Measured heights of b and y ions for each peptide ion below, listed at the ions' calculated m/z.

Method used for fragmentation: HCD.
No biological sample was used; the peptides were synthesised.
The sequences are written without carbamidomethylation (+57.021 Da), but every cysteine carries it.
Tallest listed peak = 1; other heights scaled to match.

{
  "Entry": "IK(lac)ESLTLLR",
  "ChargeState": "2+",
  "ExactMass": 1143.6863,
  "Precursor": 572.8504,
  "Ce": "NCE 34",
  "mass_to_charge": [831.493,702.451,1031.609,314.207,175.119,502.335,615.419,516.308,443.250,288.203,401.287,530.282],
  "RelativeIntensity": [1.000,0.434,0.313,0.173,0.168,0.096,0.068,0.047,0.035,0.035,0.028,0.015],
  "label": ["y7","y6","y8","b2","y1","y4","y5","y8++","b3","y2","y3","b4"]
}

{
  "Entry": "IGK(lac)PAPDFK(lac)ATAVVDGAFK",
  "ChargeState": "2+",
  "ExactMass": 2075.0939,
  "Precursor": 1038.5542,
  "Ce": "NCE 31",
  "mass_to_charge": [371.229,769.398,853.443,1537.790,1705.880,539.319,978.525,422.240,953.501,636.335,907.488,537.267,806.441,294.181,735.404,147.113,804.917,1608.827,1325.710,1178.642,1440.737,1440.773,468.282,171.113,1169.620,898.467,751.398,982.012,365.218,663.359,1341.705,1098.583,856.449,1270.668,589.824,635.838,827.938,965.501,720.890,1654.869],
  "RelativeIntensity": [1.000,0.556,0.512,0.385,0.328,0.275,0.243,0.150,0.140,0.137,0.136,0.134,0.092,0.078,0.074,0.072,0.072,0.072,0.070,0.061,0.053,0.053,0.050,0.032,0.032,0.022,0.019,0.018,0.016,0.015,0.011,0.009,0.008,0.005,0.004,0.004,0.002,0.001,0.001,0.001],
  "label": ["b3","y14++","y16++","y14","y16","b5","y10","y4","y17++","y6","y9","y5","y8","y2","y7","y1","y15++","y15","y12","y11","y13","b13","b4","b2","b10","b8","b7","y18++","y3","y12++","b12","b9","b16++","b11","y11++","b11++","b15++","b18++","b13++","b15"]
}

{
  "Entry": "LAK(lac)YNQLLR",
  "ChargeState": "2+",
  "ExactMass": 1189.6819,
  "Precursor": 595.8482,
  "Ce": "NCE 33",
  "mass_to_charge": [806.452,1006.568,643.389,1077.605,385.245,175.119,503.788,288.203,529.346,185.128,401.287,539.306,790.409,1016.578,508.792,548.308],
  "RelativeIntensity": [1.000,0.548,0.481,0.292,0.261,0.160,0.122,0.101,0.096,0.088,0.078,0.032,0.017,0.008,0.006,0.006],
  "label": ["y6","y7","y5","y8","b3","y1","y7++","y2","y4","b2","y3","y8++","b6","b8","b8++","b4"]
}

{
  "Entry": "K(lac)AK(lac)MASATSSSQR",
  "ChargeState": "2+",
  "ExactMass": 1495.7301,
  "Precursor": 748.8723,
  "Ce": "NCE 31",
  "mass_to_charge": [472.277,894.428,1025.468,823.390,1225.584,272.160,665.321,736.358,1296.621,603.317,175.119,564.274,613.296,477.242,674.354,390.210,303.178,412.199,761.386,333.164,832.423],
  "RelativeIntensity": [1.000,0.729,0.635,0.506,0.408,0.253,0.177,0.150,0.146,0.127,0.114,0.112,0.072,0.069,0.056,0.043,0.036,0.017,0.004,0.004,0.003],
  "label": ["b3","y9","y10","y8","y11","b2","y6","y7","y12","b4","y1","y5","y11++","y4","b5","y3","y2","y8++","b6","y6++","b7"]
}

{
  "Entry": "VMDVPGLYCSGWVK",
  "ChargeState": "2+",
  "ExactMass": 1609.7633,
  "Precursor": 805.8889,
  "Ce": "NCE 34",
  "mass_to_charge": [346.143,1166.566,231.116,899.408,1069.514,583.787,736.345,147.113,576.314,489.282,1012.492,246.181,432.261,1380.662,445.212],
  "RelativeIntensity": [1.000,0.798,0.267,0.158,0.137,0.124,0.115,0.107,0.100,0.051,0.046,0.032,0.030,0.025,0.021],
  "label": ["b3","y10","b2","y7","y9","y10++","y6","y1","y5","y4","y8","y2","y3","y12","b4"]
}

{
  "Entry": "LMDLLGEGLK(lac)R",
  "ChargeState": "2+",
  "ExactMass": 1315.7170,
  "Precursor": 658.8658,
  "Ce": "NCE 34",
  "mass_to_charge": [731.405,360.159,844.489,1072.600,545.341,957.573,175.119,245.132,473.243,674.383,1203.640,375.235,488.319,422.748],
  "RelativeIntensity": [1.000,0.637,0.511,0.497,0.228,0.175,0.139,0.117,0.102,0.091,0.079,0.033,0.021,0.006],
  "label": ["y6","b3","y7","y9","y4","y8","y1","b2","b4","y5","y10","y2","y3","y7++"]
}

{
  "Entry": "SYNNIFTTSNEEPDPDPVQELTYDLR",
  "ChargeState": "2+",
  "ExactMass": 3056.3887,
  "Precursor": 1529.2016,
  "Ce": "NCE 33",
  "mass_to_charge": [1233.647,1445.727,288.203,667.341,1657.807,479.188,592.273,780.425,403.230,175.119,566.293,909.468,1037.526,840.389,251.103,365.146],
  "RelativeIntensity": [1.000,0.674,0.583,0.256,0.250,0.231,0.193,0.193,0.175,0.173,0.129,0.112,0.085,0.084,0.077,0.075],
  "label": ["y10","y12","y2","y5","y14","b4","b5","y6","y3","y1","y4","y7","y8","b7","b2","b3"]
}

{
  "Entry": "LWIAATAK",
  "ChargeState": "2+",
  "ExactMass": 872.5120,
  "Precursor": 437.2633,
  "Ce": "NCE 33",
  "mass_to_charge": [574.356,461.272,300.171,319.198,218.150,390.235,760.435,147.113],
  "RelativeIntensity": [1.000,0.545,0.461,0.338,0.290,0.251,0.223,0.215],
  "label": ["y6","y5","b2","y3","y2","y4","y7","y1"]
}